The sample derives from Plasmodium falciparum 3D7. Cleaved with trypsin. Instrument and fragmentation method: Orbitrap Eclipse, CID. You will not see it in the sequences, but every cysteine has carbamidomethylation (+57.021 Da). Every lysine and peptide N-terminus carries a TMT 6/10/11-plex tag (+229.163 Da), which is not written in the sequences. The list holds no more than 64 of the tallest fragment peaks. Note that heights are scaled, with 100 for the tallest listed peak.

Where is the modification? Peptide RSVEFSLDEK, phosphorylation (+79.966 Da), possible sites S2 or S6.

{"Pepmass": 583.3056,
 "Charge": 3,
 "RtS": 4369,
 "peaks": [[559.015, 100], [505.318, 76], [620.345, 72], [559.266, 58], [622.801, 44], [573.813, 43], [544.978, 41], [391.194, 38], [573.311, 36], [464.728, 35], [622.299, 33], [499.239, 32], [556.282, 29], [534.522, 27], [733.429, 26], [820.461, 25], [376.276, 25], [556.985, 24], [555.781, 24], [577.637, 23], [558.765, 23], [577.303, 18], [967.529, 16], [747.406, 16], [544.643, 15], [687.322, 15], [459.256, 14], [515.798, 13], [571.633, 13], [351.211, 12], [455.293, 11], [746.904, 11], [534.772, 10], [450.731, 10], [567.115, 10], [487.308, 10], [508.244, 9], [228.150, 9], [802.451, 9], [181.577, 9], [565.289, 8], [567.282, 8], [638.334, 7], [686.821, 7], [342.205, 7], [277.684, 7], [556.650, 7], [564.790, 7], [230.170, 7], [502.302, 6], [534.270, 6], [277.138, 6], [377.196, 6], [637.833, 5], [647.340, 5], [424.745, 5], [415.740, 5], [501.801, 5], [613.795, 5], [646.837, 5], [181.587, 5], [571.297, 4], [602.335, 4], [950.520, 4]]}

Modification at S2 explains b4++ at 391.194, b5++ at 464.728 and y5 at 820.461; modification at S6 does not. The site is S2, that is, RS[+79.9663]VEFSLDEK.

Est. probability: 0.99
Peak identities: b2-H3PO4++ at 228.15; whole tag at 230.17; b2++ at 277.14; b3-H3PO4++ at 277.68; b4-H3PO4++ at 342.21; y1 at 376.28; b4++ at 391.19; b5-H3PO4++ at 415.74; b2-H3PO4 at 455.29; b6-H3PO4++ at 459.26; b5++ at 464.73; y2-H2O at 487.31; b6-H2O++ at 499.24; y2 at 505.32; b6++ at 508.24; b7-H3PO4++ at 515.80; b7-H2O++ at 555.78; b7-H2O++ iso1 at 556.28; b7++ at 564.79; b7++ iso1 at 565.29; b8-H3PO4++ at 573.31; b8-H3PO4++ iso1 at 573.81; prec-H2O+++ at 577.30; prec-H2O+++ iso1 at 577.64; y3-H2O at 602.34; y3 at 620.35; b8++ at 622.30; b8++ iso1 at 622.80; b9-H3PO4++ at 637.83; b9-H3PO4++ iso1 at 638.33; b9++ at 686.82; y4 at 733.43; y5-H2O at 802.45; y5 at 820.46; y6 at 967.53